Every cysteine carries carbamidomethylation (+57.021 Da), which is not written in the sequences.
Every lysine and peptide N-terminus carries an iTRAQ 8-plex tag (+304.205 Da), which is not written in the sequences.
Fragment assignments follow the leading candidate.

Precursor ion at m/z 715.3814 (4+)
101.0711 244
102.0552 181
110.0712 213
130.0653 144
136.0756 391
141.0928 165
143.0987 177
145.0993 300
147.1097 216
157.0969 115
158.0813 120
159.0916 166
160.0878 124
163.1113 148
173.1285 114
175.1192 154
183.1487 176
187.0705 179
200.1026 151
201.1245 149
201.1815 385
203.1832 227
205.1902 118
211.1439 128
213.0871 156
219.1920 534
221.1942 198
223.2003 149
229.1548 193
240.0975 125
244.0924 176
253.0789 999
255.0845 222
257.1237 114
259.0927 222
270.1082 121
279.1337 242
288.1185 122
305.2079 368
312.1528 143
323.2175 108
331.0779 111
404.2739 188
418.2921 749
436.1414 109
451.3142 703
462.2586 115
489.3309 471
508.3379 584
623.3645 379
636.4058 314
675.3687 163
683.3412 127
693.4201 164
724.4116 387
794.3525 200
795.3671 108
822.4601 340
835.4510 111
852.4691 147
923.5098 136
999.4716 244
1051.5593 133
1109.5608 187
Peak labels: 451.3142 y1+, 508.3379 y2+, 623.3645 y3+, 724.4116 y4+, 852.4691 y5+, 1051.5593 y7+, 418.2921 b1+, 489.3309 b2+, 636.4058 b3+, 693.4201 b4+, 822.4601 b5+, 923.5098 b6+, 1109.5608 b8+, 835.4510 y5-NH3+, 270.1082 GET-H2O internal, 288.1185 GET internal, 101.0711 immonium Q, 102.0552 immonium E
Candidate: IAFGETADQQLESIAQQTDGK
Probability: 99%
Modifications: only the fixed ones; Error: +1.6 ppm; Cleavages seen: 13 of 20; Protein: VWFA domain-containing protein (C7M84_015310, A0A423SR26); Measured neutral mass: 2857.496 Da; Order taken from the database: A7-D8, Q9-I14, A15-Q16

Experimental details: Source organism: Penaeus vannamei. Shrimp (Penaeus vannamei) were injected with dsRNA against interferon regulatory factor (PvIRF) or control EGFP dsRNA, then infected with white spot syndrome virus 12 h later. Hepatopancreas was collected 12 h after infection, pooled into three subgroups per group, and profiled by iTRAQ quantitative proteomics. Sample conditions: material: hepatopancreas; treatment: white spot syndrome virus infection; time: 12 h post infection. The protease here was trypsin. The mass spectrometer used for acquisition was Q Exactive HF.